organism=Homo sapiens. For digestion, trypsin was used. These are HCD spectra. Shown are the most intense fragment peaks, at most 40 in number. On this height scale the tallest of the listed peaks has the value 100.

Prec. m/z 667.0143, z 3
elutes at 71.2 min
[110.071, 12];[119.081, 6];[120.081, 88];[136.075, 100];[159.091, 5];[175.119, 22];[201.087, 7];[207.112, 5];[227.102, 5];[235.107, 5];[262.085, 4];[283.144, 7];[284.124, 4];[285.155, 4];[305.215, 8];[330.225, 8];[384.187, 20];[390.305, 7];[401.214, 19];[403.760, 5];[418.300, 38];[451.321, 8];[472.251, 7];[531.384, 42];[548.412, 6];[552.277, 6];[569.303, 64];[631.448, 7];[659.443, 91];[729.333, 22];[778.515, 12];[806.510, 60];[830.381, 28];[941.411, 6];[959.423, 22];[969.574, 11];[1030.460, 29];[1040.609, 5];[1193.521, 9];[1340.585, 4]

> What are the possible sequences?
[+304.2071]-LLQFYAETC[+57.0215]PAPER
Confidence: 0.99

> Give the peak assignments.
  175.119 y1 +R
  401.214 y3 +PE
  472.251 y4 +A
  569.303 y5 +P
  285.155 y5^2+
  729.333 y6 +C[+57.0215]
  830.381 y7 +T
  959.423 y8 +E
  1030.460 y9 +A
  1193.521 y10 +Y
  1340.585 y11 +F
  418.300 b1 +[+304.2071]-L
  531.384 b2 +L
  659.443 b3 +Q
  806.510 b4 +F
  969.574 b5 +Y
  1040.609 b6 +A
  384.187 y3-17
  552.277 y5-17
  941.411 y8-18
  390.305 a1
  631.448 a3
  778.515 a4
  201.087 internal AE
  207.112 internal YA-28
  227.102 internal PE
  235.107 internal YA
  262.085 internal TC[+57.0215]
  120.081 F immonium
  136.075 Y immonium
  305.215 intact tag

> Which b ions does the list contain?
b1, b2, b3, b4, b5 and b6.

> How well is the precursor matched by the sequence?
Calculated m/z 667.0141 implies an error of +0.3 ppm.